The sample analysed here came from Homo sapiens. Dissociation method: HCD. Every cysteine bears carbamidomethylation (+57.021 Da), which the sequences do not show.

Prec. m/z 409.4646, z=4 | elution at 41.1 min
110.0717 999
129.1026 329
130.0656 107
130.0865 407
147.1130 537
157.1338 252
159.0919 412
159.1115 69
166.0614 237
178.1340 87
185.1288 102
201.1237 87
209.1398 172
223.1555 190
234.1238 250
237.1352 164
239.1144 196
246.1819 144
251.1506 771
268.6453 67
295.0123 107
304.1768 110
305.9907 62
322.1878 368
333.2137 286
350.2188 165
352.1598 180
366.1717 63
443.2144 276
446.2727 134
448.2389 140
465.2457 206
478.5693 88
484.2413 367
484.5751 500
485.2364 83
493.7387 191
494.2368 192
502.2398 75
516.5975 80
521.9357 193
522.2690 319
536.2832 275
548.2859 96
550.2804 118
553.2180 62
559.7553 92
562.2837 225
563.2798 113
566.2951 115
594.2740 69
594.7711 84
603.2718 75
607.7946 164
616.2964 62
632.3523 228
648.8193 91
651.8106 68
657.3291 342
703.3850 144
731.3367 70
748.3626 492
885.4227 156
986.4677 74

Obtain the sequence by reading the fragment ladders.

Precursor neutral mass is 1633.829 Da (m/z 409.4646, charge state 4+).

y ladder, read from the C-terminal end, beginning with water plus a proton (19.018):
y1 147.1130: +128.0952 = K
y2 246.1819: +99.0689 = V
y3 333.2137: +87.0318 = S
y4 448.2389: +115.0252 = D
y5 562.2837: +114.0448 = N
y6 748.3626: +186.0789 = W
y7 885.4227: +137.0601 = H
y8 986.4677: +101.0450 = T
Step from the last y ion to MH+: 648.37 = residues left unassigned

b-ion series, N-terminus onward, starting at 1.007 (a proton):
b2 185.1288: +184.1215 = a gap consistent with A + L/I
b3 322.1878: +137.0590 = H
b5 536.2832: +214.0954 = a gap consistent with D + V

b 536.2832 plus y 986.4677 differs from the neutral mass plus two protons by 113.09 = L/I

That gives [184.1215]H[214.0954]LTHWNDSVK; these steps do not settle the rest. L = Leu or Ile.

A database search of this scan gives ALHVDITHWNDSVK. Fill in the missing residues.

Gap 184.1215 -> AL (184.121)
Gap 214.0954 -> VD (214.095)
Whole peptide: calculated 1633.821 Da, measured 1633.829.

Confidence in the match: firm, 99%
Interpreted peaks: 147.1130 = y1 +K | 246.1819 = y2 +V | 333.2137 = y3 +S | 448.2389 = y4 +D | 562.2837 = y5 +N | 748.3626 = y6 +W | 885.4227 = y7 +H | 443.2144 = y7^2+ | 986.4677 = y8 +T | 493.7387 = y8^2+ | 550.2804 = y9^2+ +I | 607.7946 = y10^2+ +D | 657.3291 = y11^2+ +V | 484.2413 = y12^3+ +H | 521.9357 = y13^3+ +L | 185.1288 = b2 +AL | 322.1878 = b3 +H | 536.2832 = b5 +VD | 268.6453 = b5^2+ | 651.8106 = b11^2+ | 129.1026 = y1-H2O | 130.0865 = y1-NH3 | 731.3367 = y6-NH3 | 366.1717 = y6-NH3^2+ | 648.8193 = y11-NH3^2+ | 304.1768 = b3-H2O | 157.1338 = a2 | 209.1398 = internal-HV-CO | 223.1555 = internal-LH-CO | 237.1352 = internal-HV | 239.1144 = internal-TH | 251.1506 = internal-LH | 350.2188 = internal-LHV | 352.1598 = internal-HVD | 465.2457 = internal-LHVD | 553.2180 = internal-HWND | 110.0717 = imm(H) | 159.0919 = imm(W) | 484.5751 = y12^3+ isotope | 494.2368 = y8^2+ isotope | 522.2690 = y13^3+ isotope